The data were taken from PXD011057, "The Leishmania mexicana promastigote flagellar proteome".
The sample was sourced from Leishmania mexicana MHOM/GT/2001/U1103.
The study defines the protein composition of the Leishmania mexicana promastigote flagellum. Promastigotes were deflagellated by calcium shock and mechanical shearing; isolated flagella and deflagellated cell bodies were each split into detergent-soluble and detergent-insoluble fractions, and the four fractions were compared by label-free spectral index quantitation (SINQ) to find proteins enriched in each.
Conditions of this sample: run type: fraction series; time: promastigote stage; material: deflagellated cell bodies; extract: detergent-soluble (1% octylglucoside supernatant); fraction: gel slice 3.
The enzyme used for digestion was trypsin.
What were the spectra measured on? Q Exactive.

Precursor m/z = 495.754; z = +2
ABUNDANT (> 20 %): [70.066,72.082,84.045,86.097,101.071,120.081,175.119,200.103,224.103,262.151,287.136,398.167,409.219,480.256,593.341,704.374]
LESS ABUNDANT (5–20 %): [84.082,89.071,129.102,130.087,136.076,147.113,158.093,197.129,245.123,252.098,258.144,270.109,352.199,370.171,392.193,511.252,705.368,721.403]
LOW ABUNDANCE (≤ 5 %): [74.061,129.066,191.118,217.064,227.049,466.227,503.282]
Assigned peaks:
175.119  y1
262.151  y2
409.219  y3
480.256  y4
593.341  y5
721.403  y6
270.109  b3
398.167  b4
511.252  b5
158.093  y1-NH3
245.123  y2-NH3
392.193  y3-NH3
704.374  y6-NH3
352.199  y6-H2O^2+
252.098  b3-H2O
84.045  a1
370.171  a4
200.103  int(AQ)
287.136  int(SAQ)
86.097  L/I immonium
101.071  Q immonium
120.081  F immonium
Candidates:
1. [-17.0265]-QSAQLAFSR [99%]
Elemental formula: C43H67N13O14 | Monoisotopic mass: 989.4930 Da | Explained intensity: 78% | Bonds covered: 6 of 8 | Precursor neutral mass: 989.493 Da | Order not shown by the fragments: Q1-A3